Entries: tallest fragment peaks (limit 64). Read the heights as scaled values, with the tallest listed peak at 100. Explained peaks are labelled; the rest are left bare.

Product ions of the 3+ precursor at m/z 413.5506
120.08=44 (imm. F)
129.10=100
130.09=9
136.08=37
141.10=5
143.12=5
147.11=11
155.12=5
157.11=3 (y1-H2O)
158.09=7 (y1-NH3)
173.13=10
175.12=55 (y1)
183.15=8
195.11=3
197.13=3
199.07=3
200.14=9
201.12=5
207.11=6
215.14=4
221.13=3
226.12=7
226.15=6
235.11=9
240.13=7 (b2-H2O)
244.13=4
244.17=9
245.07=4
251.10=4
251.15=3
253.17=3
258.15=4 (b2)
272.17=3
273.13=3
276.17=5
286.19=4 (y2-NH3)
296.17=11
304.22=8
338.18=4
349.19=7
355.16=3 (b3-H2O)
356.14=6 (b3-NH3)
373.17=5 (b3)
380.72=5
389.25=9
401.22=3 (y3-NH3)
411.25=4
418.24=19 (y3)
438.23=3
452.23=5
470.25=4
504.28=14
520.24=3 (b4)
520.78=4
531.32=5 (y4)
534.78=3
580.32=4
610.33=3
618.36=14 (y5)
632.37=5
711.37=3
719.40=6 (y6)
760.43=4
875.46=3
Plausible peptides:
1. KEDFTSIDKR (confidence 0.99)
Modifications: none
Elemental formula: C53H87N15O19
Theoretical neutral mass: 1237.6303 Da
Order not fixed by the main ion series: K1-E2, D8-K9

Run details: The digestion used trypsin. How were the spectra acquired? On Q Exactive, using HCD.